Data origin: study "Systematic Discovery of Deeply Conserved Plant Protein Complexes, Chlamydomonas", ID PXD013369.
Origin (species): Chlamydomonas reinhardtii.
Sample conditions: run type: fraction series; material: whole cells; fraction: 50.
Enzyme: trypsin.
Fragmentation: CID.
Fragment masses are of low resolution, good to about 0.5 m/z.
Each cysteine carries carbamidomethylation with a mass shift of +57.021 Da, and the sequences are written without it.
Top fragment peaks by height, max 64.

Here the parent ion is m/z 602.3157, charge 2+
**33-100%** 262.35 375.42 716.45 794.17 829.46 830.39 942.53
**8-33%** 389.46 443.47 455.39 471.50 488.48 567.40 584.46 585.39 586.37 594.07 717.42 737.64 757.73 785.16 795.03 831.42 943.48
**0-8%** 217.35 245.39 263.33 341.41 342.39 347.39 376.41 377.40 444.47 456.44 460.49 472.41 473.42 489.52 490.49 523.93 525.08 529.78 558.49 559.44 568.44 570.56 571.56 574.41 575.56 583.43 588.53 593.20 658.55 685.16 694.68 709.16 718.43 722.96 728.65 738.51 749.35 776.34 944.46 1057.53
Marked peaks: 245.39 = b(2)-NH3 | 262.35 = b(2) | 347.39 = a(3) | 375.42 = b(3) | 376.41 = b(3) 13C | 389.46 = y(3) | 460.49 = a(4) | 471.50 = b(4)-NH3 | 488.48 = b(4) | 489.52 = b(4) 13C | 583.43 = y(5)-H2O | 584.46 = y(5)-NH3 | 585.39 = b(5)-H2O | 716.45 = y(6) | 717.42 = y(6) 13C | 829.46 = y(7) | 830.39 = y(7) 13C | 942.53 = y(8) | 943.48 = y(8) 13C
Best match: FNILDPDLEK
Confidence: firm, 98%
Chemical formula: C55H86N12O18; Mass error: -1.2 ppm; Explained intensity: 61%; Cleavages seen: 4 of 9; Source protein: Uncharacterized protein (CHLRE_03g176100v5, A8IDY8); Residues: 162-171; Protein's organism: Chlamydomonas reinhardtii; Observed mass: 1202.617 Da; Order not shown by the fragments: F1-N2, D5-D7, L8-K10